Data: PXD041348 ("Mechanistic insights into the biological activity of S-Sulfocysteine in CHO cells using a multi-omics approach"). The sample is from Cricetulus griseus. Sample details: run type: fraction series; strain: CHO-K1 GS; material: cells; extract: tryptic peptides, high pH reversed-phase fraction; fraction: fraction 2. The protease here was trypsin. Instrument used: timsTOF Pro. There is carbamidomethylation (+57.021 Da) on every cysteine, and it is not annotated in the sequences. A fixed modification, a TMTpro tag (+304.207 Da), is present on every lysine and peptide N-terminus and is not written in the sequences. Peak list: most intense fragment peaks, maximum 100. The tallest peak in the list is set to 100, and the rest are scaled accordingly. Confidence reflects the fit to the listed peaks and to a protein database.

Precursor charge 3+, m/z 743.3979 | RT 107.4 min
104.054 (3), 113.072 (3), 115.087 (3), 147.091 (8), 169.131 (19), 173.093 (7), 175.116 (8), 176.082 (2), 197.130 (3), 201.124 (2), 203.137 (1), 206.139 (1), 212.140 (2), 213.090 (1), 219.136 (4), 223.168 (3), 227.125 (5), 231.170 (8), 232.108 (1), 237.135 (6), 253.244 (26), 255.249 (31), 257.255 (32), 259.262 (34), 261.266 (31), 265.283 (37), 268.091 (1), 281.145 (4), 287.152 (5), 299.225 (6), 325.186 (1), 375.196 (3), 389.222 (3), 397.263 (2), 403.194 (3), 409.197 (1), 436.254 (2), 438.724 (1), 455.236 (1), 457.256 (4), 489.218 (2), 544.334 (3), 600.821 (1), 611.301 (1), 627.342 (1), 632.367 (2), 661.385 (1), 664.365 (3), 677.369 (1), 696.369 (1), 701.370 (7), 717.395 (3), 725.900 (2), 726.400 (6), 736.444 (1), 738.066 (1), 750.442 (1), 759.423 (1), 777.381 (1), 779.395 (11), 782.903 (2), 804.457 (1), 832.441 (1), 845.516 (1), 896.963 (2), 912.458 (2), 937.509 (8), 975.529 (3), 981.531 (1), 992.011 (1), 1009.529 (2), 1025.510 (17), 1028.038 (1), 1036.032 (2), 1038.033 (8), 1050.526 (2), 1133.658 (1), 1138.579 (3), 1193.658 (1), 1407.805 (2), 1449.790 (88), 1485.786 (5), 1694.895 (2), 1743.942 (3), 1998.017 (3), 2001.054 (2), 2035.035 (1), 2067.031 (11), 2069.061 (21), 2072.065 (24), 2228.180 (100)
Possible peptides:
1) MVEDPVVEAPRPFPAGGR (confidence 0.90)
Mods: only the fixed ones; Monoisotopic mass: 2227.1744 Da; Mass error: -1.1 ppm; Explained intensity: 35%; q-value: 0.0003; Source protein: Alpha-L-iduronidase isoform X2 (Idua, A0A9J7JY68); Protein positions: 552-569; Species: Cricetulus griseus; Order taken from the database: V2-E3, P5-V6, V7-R11, P12-F13, P14-G17
What each peak is: y1 (175.116); y5 (457.256); y7 (701.370); y12^2 (627.342); y14 (1449.790); y15^2 (782.903); y17^2 (896.963); b1 (436.254); b3 (664.365); b4 (779.395); b6 (975.529); y9-17 (937.509); prec (2228.180); immonium M (104.054)